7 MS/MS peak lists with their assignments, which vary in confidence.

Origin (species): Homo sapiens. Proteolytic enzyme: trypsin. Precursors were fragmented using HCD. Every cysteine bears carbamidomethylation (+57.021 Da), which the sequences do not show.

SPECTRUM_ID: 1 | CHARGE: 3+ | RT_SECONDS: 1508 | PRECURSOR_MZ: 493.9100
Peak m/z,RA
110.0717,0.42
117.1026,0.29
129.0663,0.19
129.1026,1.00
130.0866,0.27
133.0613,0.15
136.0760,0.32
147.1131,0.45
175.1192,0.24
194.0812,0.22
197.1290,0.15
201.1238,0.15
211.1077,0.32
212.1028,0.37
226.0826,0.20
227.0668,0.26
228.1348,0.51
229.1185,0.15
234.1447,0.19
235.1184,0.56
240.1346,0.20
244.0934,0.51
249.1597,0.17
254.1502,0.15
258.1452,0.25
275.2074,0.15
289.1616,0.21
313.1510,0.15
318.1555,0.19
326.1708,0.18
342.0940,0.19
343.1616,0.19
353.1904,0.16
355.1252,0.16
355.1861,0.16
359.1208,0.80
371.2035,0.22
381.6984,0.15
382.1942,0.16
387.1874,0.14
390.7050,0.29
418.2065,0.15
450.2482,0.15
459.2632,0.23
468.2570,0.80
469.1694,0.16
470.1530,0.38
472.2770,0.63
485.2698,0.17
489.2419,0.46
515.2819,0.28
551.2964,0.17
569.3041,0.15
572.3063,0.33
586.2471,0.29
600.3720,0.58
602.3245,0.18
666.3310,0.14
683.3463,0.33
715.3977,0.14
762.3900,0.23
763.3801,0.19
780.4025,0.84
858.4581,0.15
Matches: {"VQDQDLPNTPHSK at M+1": "75%", "VQDQ[Deamidated]DLPNTPHSK": "15%"}
The extra dalton could be deamidation or an isotope peak.
What each peak is (top candidate): [(110.0717, "immonium H"), (129.1026, "y1-18"), (130.0866, "y1-17"), (147.1131, "y1"), (211.1077, "b2-17"), (228.1348, "b2"), (234.1447, "y2"), (313.1510, "int(PNT)"), (326.1708, "int(DLP)"), (343.1616, "b3"), (353.1904, "y3-18"), (359.1208, "int(DQD)"), (371.2035, "y3"), (381.6984, "y7-18^2"), (382.1942, "y7-17^2"), (390.7050, "y7^2"), (450.2482, "y4-18"), (468.2570, "y4"), (551.2964, "y5-18"), (569.3041, "y5"), (586.2471, "b5"), (683.3463, "y6"), (762.3900, "y7-18"), (763.3801, "y7-17"), (780.4025, "y7")]

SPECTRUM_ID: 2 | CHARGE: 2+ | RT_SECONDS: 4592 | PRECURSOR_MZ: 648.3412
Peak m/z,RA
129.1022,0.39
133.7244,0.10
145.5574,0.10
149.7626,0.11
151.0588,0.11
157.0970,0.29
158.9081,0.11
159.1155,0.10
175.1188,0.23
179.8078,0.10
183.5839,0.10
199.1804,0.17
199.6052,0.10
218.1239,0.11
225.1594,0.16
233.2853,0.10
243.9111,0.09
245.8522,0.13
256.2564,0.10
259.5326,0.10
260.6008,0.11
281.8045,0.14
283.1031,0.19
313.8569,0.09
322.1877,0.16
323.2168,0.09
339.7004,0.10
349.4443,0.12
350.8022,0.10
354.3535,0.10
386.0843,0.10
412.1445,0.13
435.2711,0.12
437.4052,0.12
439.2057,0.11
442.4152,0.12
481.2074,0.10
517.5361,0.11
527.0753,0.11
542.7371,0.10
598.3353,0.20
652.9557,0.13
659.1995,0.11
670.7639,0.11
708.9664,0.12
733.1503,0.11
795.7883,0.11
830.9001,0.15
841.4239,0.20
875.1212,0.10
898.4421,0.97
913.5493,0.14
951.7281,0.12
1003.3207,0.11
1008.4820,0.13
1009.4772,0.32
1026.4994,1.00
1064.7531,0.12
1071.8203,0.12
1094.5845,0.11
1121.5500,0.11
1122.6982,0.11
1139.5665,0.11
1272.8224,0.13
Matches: {"[Carbamyl]-LIQGNEYIFR": "99%"}
Precursor error: +0.7 ppm; Order taken from the database: N5-E6
What each peak is: [(129.1022, "a1"), (157.0970, "b1"), (175.1188, "y1"), (322.1877, "y2"), (435.2711, "y3"), (598.3353, "y4"), (841.4239, "y6"), (898.4421, "y7"), (1008.4820, "y8-18"), (1009.4772, "y8-17"), (1026.4994, "y8")]

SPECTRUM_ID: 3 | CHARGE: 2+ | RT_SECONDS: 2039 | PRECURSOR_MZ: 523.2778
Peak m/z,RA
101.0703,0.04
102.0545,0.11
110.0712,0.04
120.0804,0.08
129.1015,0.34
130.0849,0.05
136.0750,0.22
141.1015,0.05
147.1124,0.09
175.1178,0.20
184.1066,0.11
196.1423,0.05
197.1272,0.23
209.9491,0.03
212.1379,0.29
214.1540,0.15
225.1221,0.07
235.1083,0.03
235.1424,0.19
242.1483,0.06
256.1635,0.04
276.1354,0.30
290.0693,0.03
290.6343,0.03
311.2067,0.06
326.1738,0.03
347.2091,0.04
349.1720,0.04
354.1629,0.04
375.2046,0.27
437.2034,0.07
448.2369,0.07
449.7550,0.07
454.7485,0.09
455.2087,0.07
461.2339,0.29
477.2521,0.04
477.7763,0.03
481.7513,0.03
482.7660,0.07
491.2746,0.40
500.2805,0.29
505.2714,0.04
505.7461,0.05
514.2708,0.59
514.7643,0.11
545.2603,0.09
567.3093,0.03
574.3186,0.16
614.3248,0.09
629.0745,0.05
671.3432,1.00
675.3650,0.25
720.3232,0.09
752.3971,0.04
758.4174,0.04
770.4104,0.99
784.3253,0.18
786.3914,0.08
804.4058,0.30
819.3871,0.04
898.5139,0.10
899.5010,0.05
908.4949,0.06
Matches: {"M[Oxidation]KVGNPLDR": "90%"}
Precursor error: +2.3 ppm; Order taken from the database: P6-D8
What each peak is: [(175.1178, "y1"), (212.1379, "b2-64"), (276.1354, "b2"), (311.2067, "b3-64"), (347.2091, "a3"), (375.2046, "b3"), (449.7550, "y8^2"), (491.2746, "prec-64^2"), (500.2805, "y4"), (514.2708, "prec-18^2"), (514.7643, "prec-17^2"), (614.3248, "y5"), (671.3432, "y6"), (752.3971, "y7-18"), (770.4104, "y7"), (898.5139, "y8")]
Probably co-isolated: QLETLGQEK, 2+, precursor 523.28. Ions: y1 147.1124, b2 242.1483, y4 461.2339, y5 574.3186, y6 675.3650, y7 804.4058

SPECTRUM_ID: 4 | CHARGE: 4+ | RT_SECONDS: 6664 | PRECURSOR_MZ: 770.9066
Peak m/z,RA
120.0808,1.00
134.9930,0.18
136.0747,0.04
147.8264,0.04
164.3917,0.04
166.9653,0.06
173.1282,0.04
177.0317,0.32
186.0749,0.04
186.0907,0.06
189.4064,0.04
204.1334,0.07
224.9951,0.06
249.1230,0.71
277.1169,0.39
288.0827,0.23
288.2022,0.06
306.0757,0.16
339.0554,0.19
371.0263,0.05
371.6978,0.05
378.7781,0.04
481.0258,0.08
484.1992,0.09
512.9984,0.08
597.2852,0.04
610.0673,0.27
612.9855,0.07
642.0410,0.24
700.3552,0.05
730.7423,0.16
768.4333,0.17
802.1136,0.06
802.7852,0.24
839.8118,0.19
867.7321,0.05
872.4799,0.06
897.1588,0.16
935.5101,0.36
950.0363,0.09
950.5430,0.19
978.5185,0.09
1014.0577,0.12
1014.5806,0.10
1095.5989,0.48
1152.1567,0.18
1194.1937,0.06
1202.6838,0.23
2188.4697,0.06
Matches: {"FQ[Deamidated]DGDLTLYQSNTILRHLGRTLGLYGK": "90%"}
Precursor error: -3.8 ppm; Order taken from the database: G4-D5, Y9-Q10, S11-Y25, G26-K27
What each peak is: [(120.0808, "immonium F"), (136.0747, "immonium Y"), (204.1334, "y2"), (249.1230, "a2"), (277.1169, "b2"), (288.0827, "int(DGD)"), (730.7423, "y19^3"), (768.4333, "y20^3"), (802.1136, "y21^3"), (839.8118, "y22^3"), (897.1588, "y24^3"), (935.5101, "y25^3"), (950.0363, "y17^2"), (950.5430, "y17^2 13C"), (978.5185, "y26^3"), (1095.5989, "y19^2"), (1152.1567, "y20^2"), (1202.6838, "y21^2")]

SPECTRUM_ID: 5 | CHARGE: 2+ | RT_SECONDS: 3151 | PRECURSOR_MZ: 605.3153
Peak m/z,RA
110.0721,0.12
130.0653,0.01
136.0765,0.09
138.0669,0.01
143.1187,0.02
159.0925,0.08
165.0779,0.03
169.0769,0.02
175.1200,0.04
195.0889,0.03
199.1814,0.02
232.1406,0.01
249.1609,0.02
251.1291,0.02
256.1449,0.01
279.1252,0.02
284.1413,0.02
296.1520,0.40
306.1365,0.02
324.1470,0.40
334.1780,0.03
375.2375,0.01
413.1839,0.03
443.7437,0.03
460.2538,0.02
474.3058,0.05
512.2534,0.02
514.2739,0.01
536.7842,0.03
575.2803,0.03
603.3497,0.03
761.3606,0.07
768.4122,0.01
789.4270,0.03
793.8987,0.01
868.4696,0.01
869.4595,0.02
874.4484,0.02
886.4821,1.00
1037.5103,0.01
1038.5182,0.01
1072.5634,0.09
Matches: {"HWPWEVSLR": "99%"}
Precursor error: +5.8 ppm; Order taken from the database: S7-L8
What each peak is: [(110.0721, "immonium H"), (159.0925, "immonium W"), (175.1200, "y1"), (256.1449, "int(WP-28)"), (284.1413, "int(WP)"), (296.1520, "a2"), (306.1365, "b2-18"), (324.1470, "b2"), (375.2375, "y3"), (413.1839, "int(PWE)"), (443.7437, "y7^2"), (474.3058, "y4"), (512.2534, "int(PWEV)"), (536.7842, "y8^2"), (603.3497, "y5"), (789.4270, "y6"), (868.4696, "y7-18"), (869.4595, "y7-17"), (886.4821, "y7"), (1072.5634, "y8")]

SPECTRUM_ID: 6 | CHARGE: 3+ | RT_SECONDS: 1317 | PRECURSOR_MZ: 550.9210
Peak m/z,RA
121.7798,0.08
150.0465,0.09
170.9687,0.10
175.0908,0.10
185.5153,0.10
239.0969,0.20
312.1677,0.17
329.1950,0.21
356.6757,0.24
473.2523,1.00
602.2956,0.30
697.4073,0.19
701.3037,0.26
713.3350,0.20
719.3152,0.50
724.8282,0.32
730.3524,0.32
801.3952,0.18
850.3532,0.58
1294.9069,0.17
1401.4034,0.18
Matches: {"RMASEGSMAQEGSPGR": "90%"}
Precursor error: +9.8 ppm; Order taken from the database: R1-S7, G12-S13, P14-R16
What each peak is: [(312.1677, "y3-17"), (329.1950, "y3"), (356.6757, "y7-18^2"), (473.2523, "y5"), (602.2956, "y6"), (701.3037, "b7-18"), (713.3350, "y7-17"), (719.3152, "b7"), (730.3524, "y7"), (801.3952, "y8"), (850.3532, "b8")]

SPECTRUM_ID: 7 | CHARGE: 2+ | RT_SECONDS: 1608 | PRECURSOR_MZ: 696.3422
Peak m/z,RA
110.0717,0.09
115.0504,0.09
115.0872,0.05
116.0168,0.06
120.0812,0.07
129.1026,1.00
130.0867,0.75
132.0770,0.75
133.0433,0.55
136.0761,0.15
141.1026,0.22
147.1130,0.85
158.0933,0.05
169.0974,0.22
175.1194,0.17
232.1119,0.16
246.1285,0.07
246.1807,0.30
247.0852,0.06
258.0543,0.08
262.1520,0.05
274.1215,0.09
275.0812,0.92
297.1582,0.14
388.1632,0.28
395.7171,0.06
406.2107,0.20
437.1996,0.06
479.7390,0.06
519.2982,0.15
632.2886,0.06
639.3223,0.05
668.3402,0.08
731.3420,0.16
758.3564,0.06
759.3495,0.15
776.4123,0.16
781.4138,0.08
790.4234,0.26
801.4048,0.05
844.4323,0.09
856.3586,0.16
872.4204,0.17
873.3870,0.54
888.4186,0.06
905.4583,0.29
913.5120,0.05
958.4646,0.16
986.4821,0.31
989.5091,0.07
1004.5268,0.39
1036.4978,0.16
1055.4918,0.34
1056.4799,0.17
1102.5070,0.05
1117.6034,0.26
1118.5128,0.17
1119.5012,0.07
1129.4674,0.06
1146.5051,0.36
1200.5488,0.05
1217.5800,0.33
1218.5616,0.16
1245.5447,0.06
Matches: {"NCLVDRDLCVK": "99%"}
Precursor error: +0.1 ppm; Order taken from the database: none
What each peak is: [(129.1026, "y1-18"), (130.0867, "y1-17"), (133.0433, "immonium C(cam)"), (147.1130, "y1"), (246.1285, "int(CL-28)"), (246.1807, "y2"), (247.0852, "a2"), (258.0543, "b2-17"), (274.1215, "int(CL)"), (275.0812, "b2"), (388.1632, "b3"), (395.7171, "y6^2"), (406.2107, "y3"), (437.1996, "b7^2"), (519.2982, "y4"), (639.3223, "y10^2"), (758.3564, "b6"), (790.4234, "y6"), (856.3586, "b7-17"), (873.3870, "b7"), (888.4186, "y7-17"), (905.4583, "y7"), (986.4821, "b8"), (1004.5268, "y8"), (1117.6034, "y9"), (1118.5128, "a9"), (1129.4674, "b9-17"), (1146.5051, "b9")]